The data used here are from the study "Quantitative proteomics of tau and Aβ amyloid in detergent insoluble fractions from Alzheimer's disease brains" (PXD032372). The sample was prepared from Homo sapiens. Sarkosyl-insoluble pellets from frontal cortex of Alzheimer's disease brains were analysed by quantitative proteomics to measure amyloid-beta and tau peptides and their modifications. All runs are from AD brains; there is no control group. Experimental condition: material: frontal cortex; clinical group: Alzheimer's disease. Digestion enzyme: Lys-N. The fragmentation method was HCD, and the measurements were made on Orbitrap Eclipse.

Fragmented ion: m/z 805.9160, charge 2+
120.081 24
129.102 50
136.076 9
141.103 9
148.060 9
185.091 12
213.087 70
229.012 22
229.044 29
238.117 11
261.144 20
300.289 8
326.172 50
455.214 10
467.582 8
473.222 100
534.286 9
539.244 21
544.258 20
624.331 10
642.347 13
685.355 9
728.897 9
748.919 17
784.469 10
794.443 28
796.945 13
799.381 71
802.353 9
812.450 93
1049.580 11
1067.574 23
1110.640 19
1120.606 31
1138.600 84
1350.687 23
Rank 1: KTSPVEGLPGTAPDLE (90%)
PTMs: none; Molecular formula: C70H115N17O26; Bond coverage: 6 of 15; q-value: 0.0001; Source protein: Plasma membrane calcium-transporting ATPase 2 (ATP2B2, Q01814); Protein positions: 61-76; Protein's organism: Homo sapiens; Order not shown by the fragments: K1-E6, G7-L8, P9-T11, P13-D14
Labelled peaks:
120.081 24 n/a
129.102 50 n/a
136.076 9 n/a
141.103 9 n/a
148.060 9 y1+
185.091 12 int. SP
213.087 70 int. PD
229.012 22 n/a
229.044 29 n/a
238.117 11 n/a
261.144 20 y2+
300.289 8 n/a
326.172 50 int. PVE
455.214 10 y4-H2O+
467.582 8 n/a
473.222 100 y4+
534.286 9 b11++
539.244 21 int. PGTAPD
544.258 20 y5+
624.331 10 b6-H2O+
642.347 13 b6+
685.355 9 n/a
728.897 9 n/a
748.919 17 n/a
784.469 10 n/a
794.443 28 b8-H2O+
796.945 13 n/a
799.381 71 y8+
802.353 9 n/a
812.450 93 b8+
1049.580 11 n/a
1067.574 23 b11+
1110.640 19 n/a
1120.606 31 b12-H2O+
1138.600 84 b12+
1350.687 23 b14+